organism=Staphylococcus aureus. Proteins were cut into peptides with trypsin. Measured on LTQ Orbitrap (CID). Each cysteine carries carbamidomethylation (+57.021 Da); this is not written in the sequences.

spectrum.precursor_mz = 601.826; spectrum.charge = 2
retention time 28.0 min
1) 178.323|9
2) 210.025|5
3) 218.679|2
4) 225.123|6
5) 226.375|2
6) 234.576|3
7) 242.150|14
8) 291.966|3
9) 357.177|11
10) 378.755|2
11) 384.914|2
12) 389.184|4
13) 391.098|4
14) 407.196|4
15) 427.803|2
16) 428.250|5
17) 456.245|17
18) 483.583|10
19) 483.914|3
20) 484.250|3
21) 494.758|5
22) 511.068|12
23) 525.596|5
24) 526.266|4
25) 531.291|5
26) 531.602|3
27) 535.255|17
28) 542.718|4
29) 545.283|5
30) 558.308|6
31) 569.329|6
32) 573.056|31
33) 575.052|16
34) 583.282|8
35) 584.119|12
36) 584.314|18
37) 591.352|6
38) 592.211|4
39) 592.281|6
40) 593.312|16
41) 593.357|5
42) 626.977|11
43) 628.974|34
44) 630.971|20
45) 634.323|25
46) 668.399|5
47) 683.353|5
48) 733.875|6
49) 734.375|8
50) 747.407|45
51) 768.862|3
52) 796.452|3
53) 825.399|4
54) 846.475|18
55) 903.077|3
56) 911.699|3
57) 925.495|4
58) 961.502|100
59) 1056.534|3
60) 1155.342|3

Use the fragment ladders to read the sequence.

The precursor appears at m/z 601.826 with charge 2+; its neutral mass is 1201.637 Da.

y series, C-terminal end first, starting from the mass of water plus a proton (19.018):
y? 407.196: +388.178 = an unread stretch
y? 535.255: +128.059 = Q
y? 634.323: +99.068 = V
y? 747.407: +113.084 = L/I
y? 846.475: +99.068 = V
y? 961.502: +115.027 = D
Whole peptide (MH+) minus the last y ion: 241.14 = a gap that fits L/I + Q (order open)

The b series is read from the N-terminus and starts from a proton (1.007):
b2 242.150: +241.143 = a gap that fits L/I + Q (order open)
b3 357.177: +115.027 = D
b4 456.245: +99.068 = V
b5 569.329: +113.084 = L/I
b6 668.399: +99.070 = V
b7 796.452: +128.053 = Q
b8 925.495: +129.043 = E
b9 1056.534: +131.039 = M
Difference between MH+ less water and the last b ion: 128.10 = K

From these steps alone: [241.143]DVLVQEMK. Any L could be I.

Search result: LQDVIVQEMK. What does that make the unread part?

LQ accounts for the 241.143 gap (calc. 241.143).
Peptide mass: 1201.638 Da (calculated).

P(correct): 99%
Labelled peaks: 225.123 = b2-NH3 | 242.150 = b2 | 357.177 = b3 | 389.184 = y3-H2O | 407.196 = y3 | 428.250 = a4 | 456.245 = b4 | 535.255 = y4 | 545.283 = y9++ | 569.329 = b5 | 593.312 = p-NH3++ | 634.323 = y5 | 668.399 = b6 | 747.407 = y6 | 796.452 = b7 | 846.475 = y7 | 925.495 = b8 | 961.502 = y8 | 1056.534 = b9